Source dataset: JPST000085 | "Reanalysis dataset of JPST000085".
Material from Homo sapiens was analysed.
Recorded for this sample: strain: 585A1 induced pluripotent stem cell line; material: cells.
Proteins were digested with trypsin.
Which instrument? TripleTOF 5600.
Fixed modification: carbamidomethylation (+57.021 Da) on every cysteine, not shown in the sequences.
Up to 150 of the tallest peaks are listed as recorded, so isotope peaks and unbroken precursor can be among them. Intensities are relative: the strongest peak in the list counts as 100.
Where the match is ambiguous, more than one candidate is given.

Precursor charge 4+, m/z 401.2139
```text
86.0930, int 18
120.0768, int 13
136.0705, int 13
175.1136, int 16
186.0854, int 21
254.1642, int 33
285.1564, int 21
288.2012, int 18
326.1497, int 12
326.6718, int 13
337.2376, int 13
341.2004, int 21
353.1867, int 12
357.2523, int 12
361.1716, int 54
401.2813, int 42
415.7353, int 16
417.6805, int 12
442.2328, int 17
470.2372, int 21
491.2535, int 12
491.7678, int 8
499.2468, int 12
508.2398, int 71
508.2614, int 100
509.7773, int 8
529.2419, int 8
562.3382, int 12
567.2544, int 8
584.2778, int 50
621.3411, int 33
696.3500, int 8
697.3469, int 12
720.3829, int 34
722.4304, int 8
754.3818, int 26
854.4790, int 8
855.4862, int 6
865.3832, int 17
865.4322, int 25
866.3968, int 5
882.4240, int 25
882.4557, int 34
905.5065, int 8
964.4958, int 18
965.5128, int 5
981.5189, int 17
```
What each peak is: 508.2614 -> y4; 621.3411 -> y5 +L; 905.5065 -> y8 +GQV; 254.1642 -> b2 +RP; 341.2004 -> b3 +S; 470.2372 -> b4 +E; 584.2778 -> b5 +N; 754.3818 -> b7 +LG; 882.4557 -> b8 +Q; 981.5189 -> b9 +V; 491.2535 -> b9++; 415.7353 -> y7-H2O++; 567.2544 -> b5-NH3; 865.4322 -> b8-NH3; 964.4958 -> b9-NH3; 285.1564 -> internal NLG
Best hit: RPSENLGQVLFGER 0.99
Modifications: none | Elemental formula: C69H112N22O22 | Precursor error: -3.5 ppm | Intensity explained: 45% | Bonds covered: 9 of 13 | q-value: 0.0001 | From protein: Transmembrane 9 superfamily member 2 (TM9SF2, Q99805) | Position in protein: 91-104 | Taxon: Homo sapiens | Neutral mass: 1600.826 Da | Residues the ladder does not order: R1-P2, F11-R14